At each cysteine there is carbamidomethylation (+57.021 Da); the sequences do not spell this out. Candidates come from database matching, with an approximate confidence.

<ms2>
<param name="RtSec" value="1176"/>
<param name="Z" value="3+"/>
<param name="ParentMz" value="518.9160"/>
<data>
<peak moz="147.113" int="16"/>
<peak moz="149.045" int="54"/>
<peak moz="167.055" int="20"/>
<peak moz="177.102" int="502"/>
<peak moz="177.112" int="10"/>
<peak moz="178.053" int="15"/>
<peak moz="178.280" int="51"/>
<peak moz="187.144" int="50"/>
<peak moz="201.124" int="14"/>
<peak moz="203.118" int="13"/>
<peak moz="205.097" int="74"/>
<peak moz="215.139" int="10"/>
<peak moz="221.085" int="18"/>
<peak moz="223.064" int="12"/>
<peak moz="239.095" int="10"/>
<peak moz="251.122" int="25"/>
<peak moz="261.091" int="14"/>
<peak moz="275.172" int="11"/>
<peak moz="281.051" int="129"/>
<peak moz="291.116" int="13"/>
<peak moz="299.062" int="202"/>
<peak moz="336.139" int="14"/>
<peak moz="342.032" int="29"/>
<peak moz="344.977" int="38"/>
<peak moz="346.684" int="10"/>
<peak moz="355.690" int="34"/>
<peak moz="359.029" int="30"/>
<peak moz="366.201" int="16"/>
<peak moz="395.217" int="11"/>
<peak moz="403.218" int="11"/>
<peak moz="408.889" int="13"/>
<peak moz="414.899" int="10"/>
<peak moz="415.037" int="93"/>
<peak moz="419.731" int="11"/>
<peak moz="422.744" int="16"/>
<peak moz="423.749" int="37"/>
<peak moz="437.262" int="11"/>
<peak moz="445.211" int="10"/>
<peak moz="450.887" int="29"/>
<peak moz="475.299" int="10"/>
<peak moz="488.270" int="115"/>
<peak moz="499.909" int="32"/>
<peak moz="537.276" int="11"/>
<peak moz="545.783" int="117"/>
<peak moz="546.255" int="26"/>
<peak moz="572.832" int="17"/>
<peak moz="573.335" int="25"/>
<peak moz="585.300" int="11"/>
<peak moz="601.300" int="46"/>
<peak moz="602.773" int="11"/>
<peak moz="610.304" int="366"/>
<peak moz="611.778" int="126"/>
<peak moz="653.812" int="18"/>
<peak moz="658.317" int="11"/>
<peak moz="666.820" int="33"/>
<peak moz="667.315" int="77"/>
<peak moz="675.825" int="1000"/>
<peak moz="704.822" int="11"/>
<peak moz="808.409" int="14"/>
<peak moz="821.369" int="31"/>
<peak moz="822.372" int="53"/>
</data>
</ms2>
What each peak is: 147.113 -> y(1); 177.102 -> a(2); 205.097 -> b(2); 261.091 -> int(ME); 336.139 -> b(3); 423.749 -> y(7)++; 450.887 -> y(11)+++; 488.270 -> y(8)++; 499.909 -> y(12)+++; 537.276 -> y(9)-NH3++; 545.783 -> y(9)++; 601.300 -> y(10)-H2O++; 610.304 -> y(10)++; 666.820 -> y(11)-H2O++; 667.315 -> y(11)-NH3++; 675.825 -> y(11)++; 704.822 -> b(12)++
Top hit: GFMEDEGRQRTTK - 99%
Molecular formula: C63H103N21O23S | Precursor mass error: +0.3 ppm | Intensity explained: 65% | Bonds covered: 7 of 12 | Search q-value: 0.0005 | Residues whose order the peaks leave open: G7-T12

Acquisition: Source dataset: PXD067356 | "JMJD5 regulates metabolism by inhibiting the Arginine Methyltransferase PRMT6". Organisms in this study: Homo sapiens and Mus musculus. Recorded for this sample: genotype: JMJD5 wild type. The protease here was trypsin. For these measurements the instrument was Orbitrap Fusion Lumos and fragmentation was done by HCD.